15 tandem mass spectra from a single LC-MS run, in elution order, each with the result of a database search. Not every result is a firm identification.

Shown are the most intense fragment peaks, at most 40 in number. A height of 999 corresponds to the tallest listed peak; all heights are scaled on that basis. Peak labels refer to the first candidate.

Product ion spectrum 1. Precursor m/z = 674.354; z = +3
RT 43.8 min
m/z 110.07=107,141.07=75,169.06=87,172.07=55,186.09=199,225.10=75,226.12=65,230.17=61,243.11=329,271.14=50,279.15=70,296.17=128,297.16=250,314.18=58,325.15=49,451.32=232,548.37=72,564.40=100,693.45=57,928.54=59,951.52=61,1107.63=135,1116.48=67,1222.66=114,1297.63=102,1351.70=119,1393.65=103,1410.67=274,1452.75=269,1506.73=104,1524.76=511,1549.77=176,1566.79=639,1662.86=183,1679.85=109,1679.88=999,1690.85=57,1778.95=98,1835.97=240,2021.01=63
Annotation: y11 (1679.88); y10 (1566.79); b3 (243.11); y9 (1452.75); y13 (1835.97); y1 (451.32); b2 (186.09); y11-NH3 (1662.86); y10-NH3 (1549.77); y6 (1107.63); y8 (1351.70); y7 (1222.66); y2 (564.40); y12 (1778.95); b2-NH3 (169.06); b3-H2O (225.10); y3 (693.45); int NG (172.07); int NGV (271.14); b4-NH3 (325.15)
First choice: ANGVLNTEDREEEIK[+304.2071] (confidence 99%)
Intensity explained: 64%

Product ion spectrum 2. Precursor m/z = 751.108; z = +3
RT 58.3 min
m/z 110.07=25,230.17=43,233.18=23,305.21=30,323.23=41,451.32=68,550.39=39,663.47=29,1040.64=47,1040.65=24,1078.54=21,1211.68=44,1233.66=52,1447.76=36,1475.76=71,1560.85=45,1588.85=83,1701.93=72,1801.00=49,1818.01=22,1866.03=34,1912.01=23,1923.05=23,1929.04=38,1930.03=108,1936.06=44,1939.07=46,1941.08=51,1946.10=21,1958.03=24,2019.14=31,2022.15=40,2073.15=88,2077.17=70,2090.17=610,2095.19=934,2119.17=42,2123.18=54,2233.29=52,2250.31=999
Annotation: b8 (1588.85); b9 (1701.93); b7 (1475.76); y1 (451.32); b5 (1233.66); b10 (1801.00); a8 (1560.85); y2 (550.39); a7 (1447.76); cleaved tag (305.21); y3 (663.47)
First choice: [+304.2071]-TK[+304.2071]EEDNQLIVK[+304.2071] plus a sodium ion in place of a proton (+21.982 Da), site not determined (confidence 40%)

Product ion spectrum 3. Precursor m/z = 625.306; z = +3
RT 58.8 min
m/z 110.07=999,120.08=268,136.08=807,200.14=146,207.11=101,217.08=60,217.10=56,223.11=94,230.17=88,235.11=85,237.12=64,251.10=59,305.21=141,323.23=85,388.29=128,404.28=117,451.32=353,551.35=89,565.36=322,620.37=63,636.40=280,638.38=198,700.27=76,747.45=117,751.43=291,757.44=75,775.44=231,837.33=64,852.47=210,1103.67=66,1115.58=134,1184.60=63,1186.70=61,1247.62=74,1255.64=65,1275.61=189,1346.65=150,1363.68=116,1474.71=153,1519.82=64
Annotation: immonium H (110.07); immonium F (120.08); b4 (775.44); b3 (638.38); b8 (1275.61); b10 (1474.71); b9 (1346.65); cleaved tag (305.21); b7 (1115.58); b1 (404.28); a4 (747.45); b2 (551.35); int PQDC[+57.0215]AQ (700.27); b4-H2O (757.44); a8 (1247.62); b3-H2O (620.37)
First choice: [+304.2071]-VFSHPQDC[+57.0215]AQHLM (confidence 99%)
Intensity explained: 45%

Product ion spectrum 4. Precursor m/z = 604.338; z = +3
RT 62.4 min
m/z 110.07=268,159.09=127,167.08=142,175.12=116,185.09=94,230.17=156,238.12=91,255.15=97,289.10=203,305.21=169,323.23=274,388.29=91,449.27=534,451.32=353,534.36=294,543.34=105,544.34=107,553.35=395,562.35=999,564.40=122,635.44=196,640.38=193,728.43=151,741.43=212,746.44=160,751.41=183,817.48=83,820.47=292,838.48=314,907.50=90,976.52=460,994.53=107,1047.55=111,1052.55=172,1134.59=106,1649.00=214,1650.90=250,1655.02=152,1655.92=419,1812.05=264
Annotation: b3 (562.35); b2 (449.27); y10-H2O (976.52); y5 (553.35); y8 (838.48); a3 (534.36); y8-H2O (820.47); y7 (741.43); y6 (640.38); cleaved tag (305.21); b5 (746.44); b5-H2O (728.43); int S[-18.0106]P (167.08); y1 (175.12); y11-H2O (1047.55); b3-H2O (544.34); y10 (994.53); y12-H2O (1134.59); y2-NH3 (255.15); int PS (185.09); y9 (907.50); b6 (817.48)
First choice: [+304.2071]-GSIPSASS[-18.0106]PTSPALPR (confidence 75%) or [+304.2071]-GSIPSAS[-18.0106]SPTSPALPR (confidence 15%)

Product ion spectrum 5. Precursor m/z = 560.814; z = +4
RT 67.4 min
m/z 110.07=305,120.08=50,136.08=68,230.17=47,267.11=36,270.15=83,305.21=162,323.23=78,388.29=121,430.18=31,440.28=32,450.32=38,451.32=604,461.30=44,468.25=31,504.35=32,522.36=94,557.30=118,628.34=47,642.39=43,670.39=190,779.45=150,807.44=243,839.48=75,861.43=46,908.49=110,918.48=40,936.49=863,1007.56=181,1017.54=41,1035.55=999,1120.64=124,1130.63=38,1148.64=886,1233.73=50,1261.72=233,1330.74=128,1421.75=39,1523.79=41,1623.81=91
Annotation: b6 (1035.55); b7 (1148.64); b5 (936.49); y1 (451.32); immonium H (110.07); b4 (807.44); b8 (1261.72); b3 (670.39); a6 (1007.56); cleaved tag (305.21); a4 (779.45); a7 (1120.64); b2 (557.30); a5 (908.49); y2 (522.36); b2-H2O²⁺ (270.15); a8 (1233.73); a3 (642.39); b6-H2O (1017.54); b5-H2O (918.48); b9 (1421.75); b7-H2O (1130.63); int HE (267.11); y2-H2O (504.35)
First choice: [+304.2071]-DHLHEVLLC[+57.0215]S[-18.0106]DLAK[+304.2071] (confidence 65%) or [+304.2071]-DHLHEVLLC[+57.0215]SD[-18.0106]LAK[+304.2071] (confidence 25%)

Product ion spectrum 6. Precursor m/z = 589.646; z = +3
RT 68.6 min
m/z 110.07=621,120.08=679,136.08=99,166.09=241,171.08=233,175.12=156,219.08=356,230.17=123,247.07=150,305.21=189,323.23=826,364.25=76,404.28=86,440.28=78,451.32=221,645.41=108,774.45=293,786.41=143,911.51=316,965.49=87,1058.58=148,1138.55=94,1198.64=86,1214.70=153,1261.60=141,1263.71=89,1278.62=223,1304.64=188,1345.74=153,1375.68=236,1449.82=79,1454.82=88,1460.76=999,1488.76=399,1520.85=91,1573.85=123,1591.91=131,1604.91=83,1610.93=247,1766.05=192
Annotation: a10 (1460.76); immonium F (120.08); immonium H (110.07); b10 (1488.76); y7 (911.51); y6 (774.45); y1 (166.09); b9 (1375.68); b8 (1278.62); cleaved tag (305.21); y8 (1058.58); b8-NH3 (1261.60); y5 (645.41); y10-H2O (1198.64)
First choice: [+304.2071]-DMASFHERPIIF (confidence 99%)
Intensity explained: 52%

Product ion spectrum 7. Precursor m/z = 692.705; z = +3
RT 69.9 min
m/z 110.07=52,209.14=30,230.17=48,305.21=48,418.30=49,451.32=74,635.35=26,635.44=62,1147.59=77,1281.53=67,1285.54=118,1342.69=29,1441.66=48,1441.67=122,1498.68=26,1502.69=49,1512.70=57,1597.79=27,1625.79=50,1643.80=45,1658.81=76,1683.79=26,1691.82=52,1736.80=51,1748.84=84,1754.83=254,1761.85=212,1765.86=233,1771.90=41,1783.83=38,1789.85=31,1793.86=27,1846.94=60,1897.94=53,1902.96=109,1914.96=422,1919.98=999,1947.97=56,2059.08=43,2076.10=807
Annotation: prec (2076.10); b11 (1441.67); y13 (1658.81); y1 (451.32); y3 (635.44); b12 (1512.70); b13 (1625.79); b1 (418.30); cleaved tag (305.21); y10 (1342.69); a13 (1597.79); b3 (635.35)
First choice: [+304.2071]-LGC[+57.0215]VAAQNGEDAIK[+304.2071] + a sodium ion in place of a proton (+21.982 Da) (site open) (confidence 40%)

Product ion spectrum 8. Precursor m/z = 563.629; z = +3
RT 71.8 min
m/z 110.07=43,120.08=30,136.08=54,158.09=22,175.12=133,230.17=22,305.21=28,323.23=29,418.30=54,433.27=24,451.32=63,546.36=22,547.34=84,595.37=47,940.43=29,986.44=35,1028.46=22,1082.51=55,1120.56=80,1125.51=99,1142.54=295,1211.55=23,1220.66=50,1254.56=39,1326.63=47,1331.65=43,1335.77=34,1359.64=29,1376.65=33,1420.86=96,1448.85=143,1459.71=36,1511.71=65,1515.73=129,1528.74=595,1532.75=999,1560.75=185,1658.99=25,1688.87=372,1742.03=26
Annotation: prec (1688.87); y1 (175.12); y9 (1120.56); b1 (418.30); immonium Y (136.08); b8 (1220.66); y10-NH3 (1254.56); cleaved tag (305.21); y1-NH3 (158.09)
First choice: [+304.2071]-LEPNLQAQMYR with a sodium ion in place of a proton (+21.982 Da); the site is not settled (confidence 40%)

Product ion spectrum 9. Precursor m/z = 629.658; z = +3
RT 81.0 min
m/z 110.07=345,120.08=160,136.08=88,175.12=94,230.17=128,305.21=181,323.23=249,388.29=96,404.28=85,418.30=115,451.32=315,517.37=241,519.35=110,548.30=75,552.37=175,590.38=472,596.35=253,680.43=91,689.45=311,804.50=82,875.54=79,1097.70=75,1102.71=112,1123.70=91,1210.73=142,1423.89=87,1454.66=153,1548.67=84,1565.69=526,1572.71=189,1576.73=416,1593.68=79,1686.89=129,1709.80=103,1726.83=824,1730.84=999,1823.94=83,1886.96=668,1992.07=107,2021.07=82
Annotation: none
First choice: unassigned

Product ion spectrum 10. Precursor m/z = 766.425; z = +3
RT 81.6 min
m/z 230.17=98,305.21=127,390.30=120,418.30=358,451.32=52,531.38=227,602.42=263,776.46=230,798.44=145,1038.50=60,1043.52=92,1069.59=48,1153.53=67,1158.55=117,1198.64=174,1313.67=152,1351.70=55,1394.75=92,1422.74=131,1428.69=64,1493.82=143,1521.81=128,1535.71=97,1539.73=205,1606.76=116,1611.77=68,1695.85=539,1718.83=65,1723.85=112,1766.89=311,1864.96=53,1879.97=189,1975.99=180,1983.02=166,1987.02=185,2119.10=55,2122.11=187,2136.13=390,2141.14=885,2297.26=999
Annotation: none
First choice: no confident match

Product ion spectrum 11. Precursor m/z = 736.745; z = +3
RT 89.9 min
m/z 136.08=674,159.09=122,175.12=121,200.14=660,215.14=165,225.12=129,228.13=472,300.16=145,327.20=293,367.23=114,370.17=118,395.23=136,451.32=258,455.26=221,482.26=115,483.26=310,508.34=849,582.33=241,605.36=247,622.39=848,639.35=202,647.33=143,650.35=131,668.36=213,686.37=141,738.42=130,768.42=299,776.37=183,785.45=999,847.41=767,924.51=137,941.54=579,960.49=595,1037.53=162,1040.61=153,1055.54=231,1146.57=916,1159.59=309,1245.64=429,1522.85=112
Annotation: y4 (785.45); y2 (508.34); y3 (622.39); immonium Y (136.08); y6 (941.54); int GGL (228.13); int PASGGL (483.26); y4-NH3 (768.42); int GGLV (327.20); y1 (451.32); y3-NH3 (605.36); b12 (1055.54); b7-H2O (668.36); a2 (215.14); b12-H2O (1037.53); y7 (1040.61); b3 (300.16); b7 (686.37); y6-NH3 (924.51); b4-H2O (395.23); b2-H2O (225.12); int PASGG (370.17); b5-H2O (482.26); y13 (1522.85)
First choice: ELGLSSVPASGGLVGVYNGK[+304.2071] (confidence 90%)
Intensity explained: 60%

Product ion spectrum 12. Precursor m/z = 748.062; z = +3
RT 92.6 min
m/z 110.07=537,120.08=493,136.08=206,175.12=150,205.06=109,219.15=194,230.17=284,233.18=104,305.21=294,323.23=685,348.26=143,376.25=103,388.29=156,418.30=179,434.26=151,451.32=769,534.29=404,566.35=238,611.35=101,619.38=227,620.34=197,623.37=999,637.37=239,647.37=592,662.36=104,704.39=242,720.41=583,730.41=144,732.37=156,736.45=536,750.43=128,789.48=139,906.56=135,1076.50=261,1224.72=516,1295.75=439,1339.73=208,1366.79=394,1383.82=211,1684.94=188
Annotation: y3 (623.37); y1 (451.32); y4 (736.45); immonium F (120.08); cleaved tag (305.21); b11 (1076.50); y2 (566.35); a2 (219.15); b8 (732.37); y6 (906.56)
First choice: FVGGSGQVSEQIM[+15.9949]GLLGDK[+304.2071] (confidence 90%)
Intensity explained: 34%

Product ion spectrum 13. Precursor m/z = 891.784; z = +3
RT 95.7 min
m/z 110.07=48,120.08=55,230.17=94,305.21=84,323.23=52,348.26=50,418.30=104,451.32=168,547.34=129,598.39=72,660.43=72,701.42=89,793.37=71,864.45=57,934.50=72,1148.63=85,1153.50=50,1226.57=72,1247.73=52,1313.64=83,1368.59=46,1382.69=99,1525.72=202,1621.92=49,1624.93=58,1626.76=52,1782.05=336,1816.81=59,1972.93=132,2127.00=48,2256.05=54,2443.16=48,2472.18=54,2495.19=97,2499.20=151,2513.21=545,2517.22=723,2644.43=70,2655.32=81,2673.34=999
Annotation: prec (2673.34); y10 (1525.72); y1 (451.32); b14 (1972.93); b2 (547.34); b1 (418.30); b9 (1382.69); y3 (701.42); b7 (1148.63); cleaved tag (305.21); b3 (660.43); b5 (934.50); y16 (2256.05); y11 (1626.76); y15 (2127.00)
First choice: [+304.2071]-LEIC[+57.0215]NLTPDTLTC[+57.0215]DSYK[+304.2071], carrying a sodium ion in place of a proton (+21.982 Da) at an undetermined site (confidence 90%)

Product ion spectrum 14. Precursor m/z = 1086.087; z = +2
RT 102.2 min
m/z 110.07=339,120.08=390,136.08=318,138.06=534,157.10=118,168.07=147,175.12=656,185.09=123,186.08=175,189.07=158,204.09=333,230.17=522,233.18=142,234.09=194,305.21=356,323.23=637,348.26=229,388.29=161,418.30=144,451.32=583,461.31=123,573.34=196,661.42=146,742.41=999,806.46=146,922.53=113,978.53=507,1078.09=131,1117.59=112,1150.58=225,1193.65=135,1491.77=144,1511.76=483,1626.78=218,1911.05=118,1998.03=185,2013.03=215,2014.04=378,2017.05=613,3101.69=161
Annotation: y1 (175.12); y8 (978.53); immonium F (120.08); cleaved tag (305.21); immonium Y (136.08); y10 (1150.58); y5 (573.34); b3 (661.42); b8 (1193.65); b5 (922.53)
First choice: LK[+304.2071]DFNVGDYIEAVLDR (confidence 90%)
Intensity explained: 26%

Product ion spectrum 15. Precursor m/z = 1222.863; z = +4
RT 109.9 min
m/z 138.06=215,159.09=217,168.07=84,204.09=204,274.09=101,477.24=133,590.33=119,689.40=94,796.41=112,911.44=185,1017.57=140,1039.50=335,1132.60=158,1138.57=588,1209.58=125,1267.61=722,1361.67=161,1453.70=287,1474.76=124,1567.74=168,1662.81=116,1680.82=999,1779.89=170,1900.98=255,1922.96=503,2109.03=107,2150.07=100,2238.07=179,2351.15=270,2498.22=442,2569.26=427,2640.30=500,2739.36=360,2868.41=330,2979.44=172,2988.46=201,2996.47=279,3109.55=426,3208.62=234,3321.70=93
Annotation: b11 (1680.82); b8 (1267.61); b7 (1138.57); y24 (2640.30); y22 (2498.22); y23 (2569.26); y28 (3109.55); y25 (2739.36); b6 (1039.50); y26 (2868.41); b9 (1453.70); y27 (2996.47); y21 (2351.15); y17 (1900.98); y29 (3208.62); immonium W (159.09); b23 (2988.46); b5 (911.44); y20 (2238.07); y27-NH3 (2979.44); b12 (1779.89); b10 (1567.74); y12 (1361.67); y10 (1132.60); y9 (1017.57); y4 (477.24); y13 (1474.76); y5 (590.33); b11-H2O (1662.81); b4 (796.41); y19 (2109.03); b15 (2150.07); y6 (689.40); y30 (3321.70)
First choice: [+304.2071]-FNTEDQVEWNLVLQEVAAFIEADPVMVLNDDNTIVITSNR + a sodium ion in place of a proton (+21.982 Da) (site open) (confidence 90%)

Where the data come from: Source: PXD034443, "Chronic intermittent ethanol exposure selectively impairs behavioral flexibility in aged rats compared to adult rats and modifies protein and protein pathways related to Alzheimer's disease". Taxon: Rattus norvegicus. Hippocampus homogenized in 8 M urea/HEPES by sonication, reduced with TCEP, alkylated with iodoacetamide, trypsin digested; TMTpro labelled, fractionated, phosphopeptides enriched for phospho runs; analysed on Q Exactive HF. Experimental condition: material: hippocampus; time: young adult (8 weeks old at start); tmt mix: ethanol gavage and water gavage rats; fraction: 2. Digestion enzyme: trypsin. These spectra were measured on Q Exactive HF.